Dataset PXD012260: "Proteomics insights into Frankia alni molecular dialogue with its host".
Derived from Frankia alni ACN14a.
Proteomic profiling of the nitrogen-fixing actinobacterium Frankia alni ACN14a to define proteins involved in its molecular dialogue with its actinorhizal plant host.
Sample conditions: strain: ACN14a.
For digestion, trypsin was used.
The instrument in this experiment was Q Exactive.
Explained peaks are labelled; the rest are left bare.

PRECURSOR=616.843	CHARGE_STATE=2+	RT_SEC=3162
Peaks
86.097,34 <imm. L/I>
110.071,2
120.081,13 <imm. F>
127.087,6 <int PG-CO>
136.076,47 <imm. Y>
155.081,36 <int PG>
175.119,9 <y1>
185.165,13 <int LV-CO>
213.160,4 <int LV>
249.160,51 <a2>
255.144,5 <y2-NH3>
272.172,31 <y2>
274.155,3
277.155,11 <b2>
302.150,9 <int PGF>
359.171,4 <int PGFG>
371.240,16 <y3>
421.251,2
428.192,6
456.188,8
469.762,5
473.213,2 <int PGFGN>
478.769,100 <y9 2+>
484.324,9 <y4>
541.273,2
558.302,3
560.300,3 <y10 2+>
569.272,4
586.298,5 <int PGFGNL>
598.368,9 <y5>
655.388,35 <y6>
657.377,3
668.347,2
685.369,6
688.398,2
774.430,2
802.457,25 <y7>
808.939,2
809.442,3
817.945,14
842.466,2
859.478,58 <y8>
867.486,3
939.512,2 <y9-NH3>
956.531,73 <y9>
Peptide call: IYPGFGNLVPR
Confidence: 0.99
Formula: C59H89N15O14
Calculated monoisotopic mass: 1231.6713 Da
Share of listed intensity explained: 89%
Bonds covered: 10 of 10
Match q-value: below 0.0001
From protein: succinate dehydrogenase (sdhA, Q0RE27)
Organism: Frankia alni
Neutral mass: 1231.671 Da
Order not shown by the fragments: none